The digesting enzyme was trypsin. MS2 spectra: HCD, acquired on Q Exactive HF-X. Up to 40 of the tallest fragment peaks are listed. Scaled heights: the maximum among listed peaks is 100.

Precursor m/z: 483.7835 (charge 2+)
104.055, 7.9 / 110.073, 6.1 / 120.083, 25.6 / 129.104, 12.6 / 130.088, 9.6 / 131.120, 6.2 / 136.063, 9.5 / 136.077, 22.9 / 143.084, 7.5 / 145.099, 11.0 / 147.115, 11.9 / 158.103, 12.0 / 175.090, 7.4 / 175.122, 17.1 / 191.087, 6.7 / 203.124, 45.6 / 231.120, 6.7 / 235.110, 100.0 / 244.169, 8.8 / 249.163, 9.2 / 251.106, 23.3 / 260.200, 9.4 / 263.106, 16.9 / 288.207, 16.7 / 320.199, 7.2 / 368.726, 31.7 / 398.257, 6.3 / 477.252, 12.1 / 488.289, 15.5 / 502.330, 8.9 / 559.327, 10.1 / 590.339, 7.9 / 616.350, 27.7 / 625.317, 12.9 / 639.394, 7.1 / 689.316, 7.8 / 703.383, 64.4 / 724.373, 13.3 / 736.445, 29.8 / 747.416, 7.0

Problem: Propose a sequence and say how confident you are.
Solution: MVPHIEIK (confident, 99%)

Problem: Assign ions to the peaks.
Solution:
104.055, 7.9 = immonium M / 110.073, 6.1 = immonium H / 120.083, 25.6 = ? / 129.104, 12.6 = y1-18 / 130.088, 9.6 = y1-17 / 131.120, 6.2 = ? / 136.063, 9.5 = ? / 136.077, 22.9 = ? / 143.084, 7.5 = ? / 145.099, 11.0 = ? / 147.115, 11.9 = y1 / 158.103, 12.0 = ? / 175.090, 7.4 = ? / 175.122, 17.1 = ? / 191.087, 6.7 = ? / 203.124, 45.6 = a2 / 231.120, 6.7 = b2 / 235.110, 100.0 = ? / 244.169, 8.8 = ? / 249.163, 9.2 = ? / 251.106, 23.3 = ? / 260.200, 9.4 = y2 / 263.106, 16.9 = ? / 288.207, 16.7 = ? / 320.199, 7.2 = y5^2 / 368.726, 31.7 = y6^2 / 398.257, 6.3 = ? / 477.252, 12.1 = internal-PHIE / 488.289, 15.5 = ? / 502.330, 8.9 = y4 / 559.327, 10.1 = ? / 590.339, 7.9 = internal-PHIEI / 616.350, 27.7 = ? / 625.317, 12.9 = ? / 639.394, 7.1 = y5 / 689.316, 7.8 = ? / 703.383, 64.4 = ? / 724.373, 13.3 = ? / 736.445, 29.8 = y6 / 747.416, 7.0 = ?
Probably co-isolated: DFSGAAELR, 2+, precursor 483.24. Ions: y1 (175.122), b2 (263.106), y2 (288.207), y4 (488.289), y5 (559.327), y6 (616.350), y7 (703.383)